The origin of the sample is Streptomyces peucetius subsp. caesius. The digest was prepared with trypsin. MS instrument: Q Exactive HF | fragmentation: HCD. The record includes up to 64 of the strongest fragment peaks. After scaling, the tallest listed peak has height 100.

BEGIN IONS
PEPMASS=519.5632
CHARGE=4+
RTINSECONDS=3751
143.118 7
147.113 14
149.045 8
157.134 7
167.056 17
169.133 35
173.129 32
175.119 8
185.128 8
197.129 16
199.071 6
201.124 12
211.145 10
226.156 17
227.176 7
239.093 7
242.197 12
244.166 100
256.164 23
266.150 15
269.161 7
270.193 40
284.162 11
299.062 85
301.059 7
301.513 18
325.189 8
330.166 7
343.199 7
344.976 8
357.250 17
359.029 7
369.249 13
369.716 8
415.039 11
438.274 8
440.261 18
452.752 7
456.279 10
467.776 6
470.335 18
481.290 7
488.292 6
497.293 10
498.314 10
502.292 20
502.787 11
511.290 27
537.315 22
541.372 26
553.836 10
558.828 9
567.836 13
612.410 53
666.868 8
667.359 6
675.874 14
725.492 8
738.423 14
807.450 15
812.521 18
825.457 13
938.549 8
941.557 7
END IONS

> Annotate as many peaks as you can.
y1 +K = 147.11 | y2 +P = 244.17 | y3 +L = 357.25 | y4 +L = 470.34 | y5 +A = 541.37 | y6 +A = 612.41 | y7 +L = 725.49 | y8 +S = 812.52 | y9 +E = 941.56 | b2 +RI = 270.19 | b5 +PGG = 481.29 | b7 +KE = 738.42 | b7 2+ = 369.72 | b9 2+ +PV = 467.78 | b10 2+ +S = 511.29 | b11 2+ +I = 567.84 | b13 2+ +ES = 675.87 | y2-H2O = 226.16 | b3-H2O 2+ = 175.12 | b10-H2O 2+ = 502.29 | b10-NH3 2+ = 502.79 | b11-H2O 2+ = 558.83 | b13-H2O 2+ = 666.87 | b13-NH3 2+ = 667.36 | a2 = 242.20 | int LA-CO = 157.13 | int PV-CO = 169.13 | int SI-CO = 173.13 | int LA = 185.13 | int PV = 197.13 | int SI = 201.12 | int IP = 211.15 | int LL = 227.18 | int LAA = 256.16 | int PVS-H2O = 266.15 | int PVS = 284.16 | int IPGG = 325.19 | int SIE = 330.17 | int SLAA = 343.20 | int LAAL = 369.25

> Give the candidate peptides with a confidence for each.
RIPGGKEPVSIESLAALLPK [very strong]

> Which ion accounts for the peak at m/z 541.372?
The peak at m/z 541.372 is the ion y5, which here means the last 5 residues (ALLPK), charge 1+.

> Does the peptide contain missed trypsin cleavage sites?
The number of missed sites is 2: after R1 and K6.